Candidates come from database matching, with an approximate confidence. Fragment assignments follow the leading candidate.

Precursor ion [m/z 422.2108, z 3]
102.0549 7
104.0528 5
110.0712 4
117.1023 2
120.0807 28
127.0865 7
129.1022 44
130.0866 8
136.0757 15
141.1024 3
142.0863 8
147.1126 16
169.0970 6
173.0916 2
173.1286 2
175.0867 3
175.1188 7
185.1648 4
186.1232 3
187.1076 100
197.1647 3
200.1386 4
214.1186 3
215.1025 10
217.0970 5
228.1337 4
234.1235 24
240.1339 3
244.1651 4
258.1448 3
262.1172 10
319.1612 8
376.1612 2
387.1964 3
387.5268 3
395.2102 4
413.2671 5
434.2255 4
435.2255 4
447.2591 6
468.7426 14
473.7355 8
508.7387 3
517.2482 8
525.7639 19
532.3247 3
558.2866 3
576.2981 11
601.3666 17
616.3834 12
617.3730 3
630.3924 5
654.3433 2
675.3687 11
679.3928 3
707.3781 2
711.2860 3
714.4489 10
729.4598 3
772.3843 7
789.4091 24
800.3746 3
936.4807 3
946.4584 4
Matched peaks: 147.1126 y1, 319.1612 y3, 447.2591 y4, 576.2981 y5, 675.3687 y6, 789.4091 y7, 395.2102 y7 2+, 936.4807 y8, 468.7426 y8 2+, 525.7639 y9 2+, 215.1025 b2, 946.4584 b8, 473.7355 b8 2+, 129.1022 y1-H2O, 130.0866 y1-NH3, 558.2866 y5-H2O, 772.3843 y7-NH3, 517.2482 y9-NH3 2+, 187.1076 a2, 186.1232 internal KG, 214.1186 internal VN, 234.1235 internal NF-CO, 240.1339 internal EK-H2O, 258.1448 internal EK, 262.1172 internal NF, 376.1612 internal NFN, 102.0549 E immonium, 120.0807 F immonium
ID: DVNFNVEKGDK
Probability correct: 0.99
Molecular formula: C54H85N15O20
Theoretical neutral mass: 1263.6095 Da
Explained intensity: 69%
Cleavages seen: 8 of 10
Neutral mass: 1263.611 Da

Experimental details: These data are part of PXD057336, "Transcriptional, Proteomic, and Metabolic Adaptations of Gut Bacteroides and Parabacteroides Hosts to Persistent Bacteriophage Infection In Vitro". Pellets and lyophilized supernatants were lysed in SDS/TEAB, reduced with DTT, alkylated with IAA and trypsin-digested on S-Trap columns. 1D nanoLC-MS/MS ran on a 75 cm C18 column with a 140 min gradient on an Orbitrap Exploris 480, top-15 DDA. Proteins were proteolysed with trypsin. The fragmentation method was HCD, and the measurements were made on Orbitrap Exploris 480.